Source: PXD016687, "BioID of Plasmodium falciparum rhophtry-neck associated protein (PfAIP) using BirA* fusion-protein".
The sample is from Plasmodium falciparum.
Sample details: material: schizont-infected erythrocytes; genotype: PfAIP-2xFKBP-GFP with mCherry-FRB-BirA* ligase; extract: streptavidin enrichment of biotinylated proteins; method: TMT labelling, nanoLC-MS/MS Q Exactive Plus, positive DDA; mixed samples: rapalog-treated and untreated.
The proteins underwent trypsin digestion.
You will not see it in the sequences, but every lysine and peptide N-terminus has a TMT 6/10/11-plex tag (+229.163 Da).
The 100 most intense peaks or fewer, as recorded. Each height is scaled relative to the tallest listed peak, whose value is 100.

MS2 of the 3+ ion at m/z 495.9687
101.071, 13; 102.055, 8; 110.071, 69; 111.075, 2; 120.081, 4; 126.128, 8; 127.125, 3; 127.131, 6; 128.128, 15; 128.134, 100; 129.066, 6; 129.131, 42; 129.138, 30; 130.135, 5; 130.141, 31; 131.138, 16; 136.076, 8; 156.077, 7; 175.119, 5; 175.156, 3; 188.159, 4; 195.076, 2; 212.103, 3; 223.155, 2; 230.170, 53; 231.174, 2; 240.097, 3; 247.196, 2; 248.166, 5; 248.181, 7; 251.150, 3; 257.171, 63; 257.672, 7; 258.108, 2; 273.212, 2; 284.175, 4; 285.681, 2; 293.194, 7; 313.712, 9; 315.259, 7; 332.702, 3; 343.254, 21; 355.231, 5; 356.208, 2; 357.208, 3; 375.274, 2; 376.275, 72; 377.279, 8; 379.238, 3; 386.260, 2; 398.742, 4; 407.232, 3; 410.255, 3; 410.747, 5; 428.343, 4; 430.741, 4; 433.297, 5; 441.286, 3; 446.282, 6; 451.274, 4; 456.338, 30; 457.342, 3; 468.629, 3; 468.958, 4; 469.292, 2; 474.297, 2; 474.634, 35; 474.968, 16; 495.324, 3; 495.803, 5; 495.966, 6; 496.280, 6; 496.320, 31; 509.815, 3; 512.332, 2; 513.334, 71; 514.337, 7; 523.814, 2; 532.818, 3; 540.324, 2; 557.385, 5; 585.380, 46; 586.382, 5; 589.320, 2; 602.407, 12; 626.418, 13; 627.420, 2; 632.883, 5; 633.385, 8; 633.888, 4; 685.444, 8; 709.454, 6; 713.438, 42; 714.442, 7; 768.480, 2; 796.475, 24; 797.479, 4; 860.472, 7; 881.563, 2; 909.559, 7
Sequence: LIEQM(+15.99)LHK (99%)
Monoisotopic mass: 1484.8791 Da
Precursor error: +3.5 ppm
Protein match: Translational activator GCN1, putative (PF3D7_1305300, C0H5A0)
Peak labels: immonium Q = 101.071, immonium E = 102.055, immonium H = 110.071, immonium H iso1 = 111.075, tag reporter = 126.128, tag reporter = 127.125, tag reporter = 127.131, tag reporter = 128.128, tag reporter = 128.134, tag reporter = 129.131, tag reporter = 129.138, tag reporter = 130.135, tag reporter = 130.141, tag reporter = 131.138, internal LH-CO = 223.155, cleaved tag = 230.170, cleaved tag iso1 = 231.174, internal EQ-H2O = 240.097, internal LH = 251.150, y(2)^2 = 257.171, y(2)^2 iso1 = 257.672, internal EQ = 258.108, y(3)^2 = 313.712, a(1) = 315.259, b(1) = 343.254, y(1) = 376.275, y(1) iso1 = 377.279, a(2) = 428.343, b(2) = 456.338, b(2) iso1 = 457.342, parent-CH4SO^3 = 474.634, parent-CH4SO^3 iso1 = 474.968, y(2)-H2O = 495.324, parent^3 = 495.966, y(2) = 513.334, y(2) iso1 = 514.337, a(3) = 557.385, b(3) = 585.380, b(3) iso1 = 586.382, y(3) = 626.418, y(3) iso1 = 627.420, a(4) = 685.444, y(4)-CH4SO = 709.454, b(4) = 713.438, b(4) iso1 = 714.442, b(5)-CH4SO = 796.475, b(5)-CH4SO iso1 = 797.479, b(5) = 860.472, b(6)-CH4SO = 909.559